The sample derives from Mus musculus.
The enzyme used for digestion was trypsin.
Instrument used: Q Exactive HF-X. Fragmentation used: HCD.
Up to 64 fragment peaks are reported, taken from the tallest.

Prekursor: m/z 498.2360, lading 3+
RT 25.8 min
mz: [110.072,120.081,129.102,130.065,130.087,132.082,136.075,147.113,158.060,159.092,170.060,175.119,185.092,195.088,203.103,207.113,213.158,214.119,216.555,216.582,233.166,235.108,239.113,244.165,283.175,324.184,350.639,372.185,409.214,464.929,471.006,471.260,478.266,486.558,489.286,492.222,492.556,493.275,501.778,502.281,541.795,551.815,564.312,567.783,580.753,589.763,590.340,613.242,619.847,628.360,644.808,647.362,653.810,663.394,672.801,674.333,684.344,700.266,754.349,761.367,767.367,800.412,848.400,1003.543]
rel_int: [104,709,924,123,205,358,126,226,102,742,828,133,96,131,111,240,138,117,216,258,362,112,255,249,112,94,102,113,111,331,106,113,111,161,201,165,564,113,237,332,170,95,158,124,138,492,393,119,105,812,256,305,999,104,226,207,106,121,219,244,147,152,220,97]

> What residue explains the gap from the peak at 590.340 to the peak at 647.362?
The step is 57.022; glycine (G) has residue mass 57.021 and matches it.

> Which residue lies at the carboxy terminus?
Residue: lysine (K).

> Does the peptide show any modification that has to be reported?
Modifications to report: none.

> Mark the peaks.
147.113 y1 +K, 590.340 y4 +TWR, 647.362 y5 +G, 324.184 y5²⁺, 567.783 y9²⁺, 653.810 y11²⁺ +GD, 129.102 y1-H2O, 130.087 y1-NH3, 644.808 y11-H2O²⁺, 613.242 b5-NH3, 700.266 b6-NH3, 350.639 b6-NH3²⁺, 492.556 precursor-NH3³⁺, 159.092 imm(W)

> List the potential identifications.
WGDRDSEGTWRK (99%)

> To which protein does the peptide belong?
Eukaryotic translation initiation factor 3 subunit A (Eif3a, P23116), residues 890 to 901.

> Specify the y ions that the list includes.
y1, y4, y5, y9 and y11.

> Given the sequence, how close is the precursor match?
Referenced to the computed m/z of 498.2358, the error is +0.5 ppm.

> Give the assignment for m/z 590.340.
Ion y4 is the peak at m/z 590.340: the last 4 residues (TWRK), charge 1+.